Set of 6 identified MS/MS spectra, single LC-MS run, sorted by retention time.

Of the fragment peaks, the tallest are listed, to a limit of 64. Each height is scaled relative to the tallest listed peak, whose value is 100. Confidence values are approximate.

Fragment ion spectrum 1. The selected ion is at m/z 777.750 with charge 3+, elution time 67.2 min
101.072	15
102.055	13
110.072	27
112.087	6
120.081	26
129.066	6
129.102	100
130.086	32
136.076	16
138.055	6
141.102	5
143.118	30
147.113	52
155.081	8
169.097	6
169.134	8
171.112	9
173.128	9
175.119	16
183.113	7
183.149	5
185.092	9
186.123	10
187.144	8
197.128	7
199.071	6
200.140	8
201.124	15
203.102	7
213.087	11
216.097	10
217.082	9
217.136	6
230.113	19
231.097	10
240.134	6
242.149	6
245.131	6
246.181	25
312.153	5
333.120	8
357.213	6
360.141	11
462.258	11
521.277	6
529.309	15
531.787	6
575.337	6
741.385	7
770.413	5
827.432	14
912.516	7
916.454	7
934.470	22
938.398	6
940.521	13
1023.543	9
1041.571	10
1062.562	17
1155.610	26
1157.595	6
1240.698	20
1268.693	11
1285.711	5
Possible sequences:
  GLTTRPGSGLTNIKTEEISEVK via the M+1 peak [85%]
Fragment annotation:
y1-H2O 129.102
y1 147.113
y1-NH3 130.086
a2 143.118
b12 1155.610
y2 246.181
y8 934.470
a13 1240.698
y9 1062.562
b5 529.309
b9 827.432
b10 940.521
imm E 102.055
internal TEE 360.141
b13 1268.693
y4 462.258
b11 1041.571
b2 171.112
y8-H2O 916.454
y9^2 531.787
y5 575.337
imm R-NH3 112.087
y3-H2O 357.213
b8 770.413

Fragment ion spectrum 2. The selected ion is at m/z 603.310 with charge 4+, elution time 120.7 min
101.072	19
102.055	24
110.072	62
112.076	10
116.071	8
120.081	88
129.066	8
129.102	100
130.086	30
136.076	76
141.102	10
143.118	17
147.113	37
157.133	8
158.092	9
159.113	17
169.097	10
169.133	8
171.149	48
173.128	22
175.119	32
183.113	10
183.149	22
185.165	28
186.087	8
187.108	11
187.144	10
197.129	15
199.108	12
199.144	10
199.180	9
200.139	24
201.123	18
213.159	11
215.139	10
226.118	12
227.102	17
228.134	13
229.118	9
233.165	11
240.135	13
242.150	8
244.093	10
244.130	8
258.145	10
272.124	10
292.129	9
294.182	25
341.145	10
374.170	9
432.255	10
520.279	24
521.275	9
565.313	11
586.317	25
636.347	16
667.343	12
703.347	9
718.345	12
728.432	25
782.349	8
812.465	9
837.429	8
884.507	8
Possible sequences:
  VVQDTYQIM[Oxidation]KVEGHVFPEFK [90%]
Fragment annotation:
y1-H2O 129.102
imm F 120.081
imm Y 136.076
imm H 110.072
a2 171.149
y1 147.113
y1-NH3 130.086
y2 294.182
imm E 102.055
y4 520.279
imm Q 101.072
y5 667.343
b2 199.144
internal FPE 374.170

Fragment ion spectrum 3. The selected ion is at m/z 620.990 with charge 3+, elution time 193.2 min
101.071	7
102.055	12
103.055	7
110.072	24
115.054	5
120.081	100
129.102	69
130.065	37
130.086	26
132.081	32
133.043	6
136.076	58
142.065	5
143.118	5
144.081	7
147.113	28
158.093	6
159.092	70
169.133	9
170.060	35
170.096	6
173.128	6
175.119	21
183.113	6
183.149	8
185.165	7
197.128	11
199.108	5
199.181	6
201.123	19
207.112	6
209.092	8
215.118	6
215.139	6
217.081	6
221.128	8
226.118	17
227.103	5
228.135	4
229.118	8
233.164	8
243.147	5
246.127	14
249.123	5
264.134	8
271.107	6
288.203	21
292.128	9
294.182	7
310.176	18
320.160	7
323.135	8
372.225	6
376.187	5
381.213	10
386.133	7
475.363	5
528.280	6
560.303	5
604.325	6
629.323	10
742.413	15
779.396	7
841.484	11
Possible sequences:
  WTDLFDNKVLTFAYK [99%]
Fragment annotation:
imm F 120.081
imm W 159.092
y1-H2O 129.102
imm Y 136.076
y1 147.113
y1-NH3 130.086
y2 310.176
y6 742.413
y7 841.484
y3 381.213
y5 629.323
internal TFA 320.160
y4 528.280
internal DLF 376.187

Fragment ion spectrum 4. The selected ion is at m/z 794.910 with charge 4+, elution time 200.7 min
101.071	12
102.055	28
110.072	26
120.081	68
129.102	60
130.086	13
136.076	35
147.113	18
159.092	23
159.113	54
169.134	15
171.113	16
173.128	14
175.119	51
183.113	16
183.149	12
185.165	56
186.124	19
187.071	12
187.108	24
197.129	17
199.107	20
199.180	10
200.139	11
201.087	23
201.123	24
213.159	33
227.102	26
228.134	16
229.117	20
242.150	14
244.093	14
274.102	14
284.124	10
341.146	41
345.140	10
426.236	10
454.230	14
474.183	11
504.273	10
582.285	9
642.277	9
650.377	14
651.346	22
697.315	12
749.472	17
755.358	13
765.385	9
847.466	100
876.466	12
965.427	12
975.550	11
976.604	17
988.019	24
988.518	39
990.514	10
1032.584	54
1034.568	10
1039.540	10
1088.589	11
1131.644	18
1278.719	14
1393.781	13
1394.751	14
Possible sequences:
  IVSGEAESVEVTPENLQDFVGKPVFTVER via the M+1 peak [85%]
Fragment annotation:
y7 847.466
imm F 120.081
a2 185.165
y9 1032.584
y1 175.119
internal PEN 341.146
y17^2 13C 988.518
b2 213.159
imm E 102.055
y17^2 988.019
y5 651.346
y10 1131.644
internal SGE 274.102
internal PENL 454.230
y11 1278.719
b8-H2O 755.358
imm Q 101.071
internal PENLQD 697.315
y8 975.550
internal SGEA 345.140
y4 504.273
internal PENLQ 582.285

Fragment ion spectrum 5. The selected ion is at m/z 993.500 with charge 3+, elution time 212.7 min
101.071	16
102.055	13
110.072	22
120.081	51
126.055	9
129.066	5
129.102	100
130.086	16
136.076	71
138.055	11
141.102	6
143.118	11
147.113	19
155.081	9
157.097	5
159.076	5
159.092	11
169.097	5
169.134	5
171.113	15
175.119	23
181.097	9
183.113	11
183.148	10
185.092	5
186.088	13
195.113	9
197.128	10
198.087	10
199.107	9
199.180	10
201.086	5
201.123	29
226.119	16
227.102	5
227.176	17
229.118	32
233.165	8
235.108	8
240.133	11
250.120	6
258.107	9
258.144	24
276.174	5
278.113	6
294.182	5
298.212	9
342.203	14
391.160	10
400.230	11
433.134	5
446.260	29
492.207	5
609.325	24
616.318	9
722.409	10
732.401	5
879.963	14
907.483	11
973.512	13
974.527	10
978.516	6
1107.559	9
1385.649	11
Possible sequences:
  LDIFKDFQEETVKDYEAGQLYGLEK [90%]
Fragment annotation:
y1-H2O 129.102
imm Y 136.076
imm F 120.081
b2 229.118
a2 201.123
y4 446.260
y2-H2O 258.144
y5 609.325
y1 147.113
imm Q 101.071
y1-NH3 130.086
b3 342.203
imm E 102.055
y8 907.483
y12 1385.649
internal DFQ 391.160
y6 722.409
y10 1107.559
internal EAG 258.107
y9 978.516
b6 732.401

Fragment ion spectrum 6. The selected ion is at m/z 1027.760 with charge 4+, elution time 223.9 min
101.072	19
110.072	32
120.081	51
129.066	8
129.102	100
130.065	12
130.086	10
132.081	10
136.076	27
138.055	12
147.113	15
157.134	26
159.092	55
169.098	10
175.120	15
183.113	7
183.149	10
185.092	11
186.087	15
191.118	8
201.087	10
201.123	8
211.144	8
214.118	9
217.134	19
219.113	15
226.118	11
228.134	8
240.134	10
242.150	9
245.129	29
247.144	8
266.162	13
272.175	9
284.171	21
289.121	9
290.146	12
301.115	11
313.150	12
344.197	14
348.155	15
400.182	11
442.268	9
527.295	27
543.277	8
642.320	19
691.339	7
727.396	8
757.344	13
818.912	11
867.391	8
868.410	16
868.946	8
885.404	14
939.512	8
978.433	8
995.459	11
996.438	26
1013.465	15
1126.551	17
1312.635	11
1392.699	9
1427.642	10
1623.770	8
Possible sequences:
  AIKEGDLSTKYDAPFVFAEVNADVVDWIQQDDGSVHK via the M+1 peak [85%]
Fragment annotation:
y1-H2O 129.102
imm W 159.092
imm F 120.081
imm H 110.072
internal PF 245.129
imm Y 136.076
y5 527.295
y9-NH3 996.438
a2 157.134
y2 284.171
internal PF-CO 217.134
imm Q 101.072
y6 642.320
y10 1126.551
y9 1013.465
internal NA 186.087
y1 147.113
internal FA 219.113
internal FAE 348.155
y8 885.404
internal PFV 344.197
y2-H2O 266.162
y7 757.344
y6-NH3^2 313.150
b15^2 818.912
internal VNAD 400.182
internal NAD 301.115
y11 1312.635
y9-H2O 995.459
y1-NH3 130.086
y12 1427.642
internal AE 201.087
internal AP 169.098
b4 442.268
internal IQ 242.150
internal VN 214.118
b13 1392.699
internal LS 201.123
b7 727.396
y8-H2O 867.391
internal FV 247.144
internal FA-CO 191.118
internal LS-H2O 183.113

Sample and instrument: The sample originates from Homo sapiens. Sample conditions: strain: HUVEC (primary human umbilical vein endothelial cells); material: endothelial cells; treatment: interleukin 1-beta; extract: cytoplasmic fraction; method: Q Exactive, data-dependent acquisition, label-free. Proteolysis: trypsin. Peptide fragmentation: HCD.